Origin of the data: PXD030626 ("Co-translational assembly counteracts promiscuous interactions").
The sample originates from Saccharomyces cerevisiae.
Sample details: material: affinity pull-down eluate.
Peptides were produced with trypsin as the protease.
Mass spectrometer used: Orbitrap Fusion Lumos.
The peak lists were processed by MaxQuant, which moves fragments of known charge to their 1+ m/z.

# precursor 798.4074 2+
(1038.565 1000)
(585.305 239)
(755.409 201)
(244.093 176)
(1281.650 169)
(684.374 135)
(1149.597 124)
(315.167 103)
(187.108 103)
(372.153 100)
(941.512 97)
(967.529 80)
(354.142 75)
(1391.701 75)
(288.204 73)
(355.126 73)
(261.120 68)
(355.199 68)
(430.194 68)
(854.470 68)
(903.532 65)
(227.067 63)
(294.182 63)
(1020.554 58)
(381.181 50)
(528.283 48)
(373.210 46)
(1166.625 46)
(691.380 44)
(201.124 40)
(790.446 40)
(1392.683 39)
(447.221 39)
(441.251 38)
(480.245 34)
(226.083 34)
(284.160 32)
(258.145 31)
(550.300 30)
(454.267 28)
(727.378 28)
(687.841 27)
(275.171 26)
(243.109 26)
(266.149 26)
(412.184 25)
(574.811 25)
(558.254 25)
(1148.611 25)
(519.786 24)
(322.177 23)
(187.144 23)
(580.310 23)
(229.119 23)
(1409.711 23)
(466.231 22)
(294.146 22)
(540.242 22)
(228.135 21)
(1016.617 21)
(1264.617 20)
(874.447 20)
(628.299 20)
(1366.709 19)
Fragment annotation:
294.182: y2 +FK
441.251: y3 +F
528.283: y4 +S
585.305: y5 +G
684.374: y6 +V
755.409: y7 +A
941.512: y9 +SV
1038.565: y10 +P
519.786: y10++
1166.625: y11 +Q
1281.650: y12 +D
1409.711: y13 +Q
187.108: b2 +SV
315.167: b3 +Q
430.194: b4 +D
558.254: b5 +Q
1020.554: y10-H2O
1148.611: y11-H2O
1149.597: y11-NH3
574.811: y11-H2O++
1264.617: y12-NH3
1391.701: y13-H2O
1392.683: y13-NH3
412.184: b4-H2O
540.242: b5-H2O
228.135: int VQ
244.093: int QD
258.145: int SVA
266.149: int PSV-H2O
284.160: int PSV
355.199: int PSVA
372.153: int QDQ
454.267: int PSVAV
Candidate: SVQDQPSVAVGSFFK
ID confidence: 99%
Next best: none
Modified residues: none
Chemical formula: C72H110N18O23
Error: +0.7 ppm
Matched intensity: 72%
Bonds covered: 11 of 14
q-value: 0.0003
Species: Saccharomyces cerevisiae
Measured neutral mass: 1594.800 Da